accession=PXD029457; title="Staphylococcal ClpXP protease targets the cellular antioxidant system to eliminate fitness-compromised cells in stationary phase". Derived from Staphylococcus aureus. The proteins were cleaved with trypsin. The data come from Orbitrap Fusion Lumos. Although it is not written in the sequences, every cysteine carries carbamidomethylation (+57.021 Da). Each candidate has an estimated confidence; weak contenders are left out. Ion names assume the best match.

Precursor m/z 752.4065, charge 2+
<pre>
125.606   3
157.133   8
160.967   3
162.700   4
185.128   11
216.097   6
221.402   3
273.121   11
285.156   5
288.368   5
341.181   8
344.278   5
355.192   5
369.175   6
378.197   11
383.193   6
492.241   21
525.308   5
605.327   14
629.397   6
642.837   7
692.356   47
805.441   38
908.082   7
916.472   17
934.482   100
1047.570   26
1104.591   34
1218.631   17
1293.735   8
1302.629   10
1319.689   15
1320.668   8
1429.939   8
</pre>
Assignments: [(378.197, "y4"), (492.241, "y5"), (605.327, "y6"), (692.356, "y7"), (805.441, "y8"), (934.482, "y9"), (1047.570, "y10"), (1104.591, "y11"), (1218.631, "y12"), (1319.689, "y13"), (185.128, "b2"), (916.472, "y9-H2O"), (1302.629, "y13-NH3"), (383.193, "b4-NH3"), (157.133, "a2"), (216.097, "int(TN)"), (273.121, "int(TNG)"), (285.156, "int(NGI)")]
Peptide call: LATNGIELSLNGSSK - 99%
PTMs: none; Mass error: +2.9 ppm; Share of listed intensity explained: 81%; Bond coverage: 10 of 14; Observed mass: 1502.798 Da; Residues the ladder does not order: L1-A2, G12-K15